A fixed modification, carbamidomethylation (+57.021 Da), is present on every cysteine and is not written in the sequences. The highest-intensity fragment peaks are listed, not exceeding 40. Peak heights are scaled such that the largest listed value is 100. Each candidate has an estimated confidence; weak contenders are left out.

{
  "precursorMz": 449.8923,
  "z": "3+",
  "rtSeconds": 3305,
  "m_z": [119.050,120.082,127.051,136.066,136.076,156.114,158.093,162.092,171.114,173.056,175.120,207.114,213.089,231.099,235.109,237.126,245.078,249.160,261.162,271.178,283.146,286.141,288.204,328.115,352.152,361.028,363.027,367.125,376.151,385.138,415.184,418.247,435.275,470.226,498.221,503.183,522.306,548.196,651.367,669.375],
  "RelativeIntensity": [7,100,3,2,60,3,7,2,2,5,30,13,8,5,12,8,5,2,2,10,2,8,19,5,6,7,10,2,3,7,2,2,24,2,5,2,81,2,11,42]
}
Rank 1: LGDETYFSFLR, 99%
Modifications: none; Formula: C63H90N14O19; Precursor error: +3.3 ppm; Neutral mass: 1346.655 Da; Order taken from the database: L1-G2, T5-Y6
Fragment annotation: 120.082 = imm(F), 136.076 = imm(Y), 158.093 = y1-NH3+, 171.114 = b2+, 173.056 = int GD, 175.120 = y1+, 207.114 = int FS-CO, 213.089 = int ET-H2O, 231.099 = int ET, 235.109 = int FS, 245.078 = int DE, 261.162 = int FL, 271.178 = y2-NH3+, 286.141 = b3+, 288.204 = y2+, 415.184 = b4+, 418.247 = y3-NH3+, 435.275 = y3+, 498.221 = b5-H2O+, 522.306 = y4+, 651.367 = y5-H2O+, 669.375 = y5+

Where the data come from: The sample was obtained from Homo sapiens. Enzyme used for proteolysis: trypsin. Fragmented by HCD.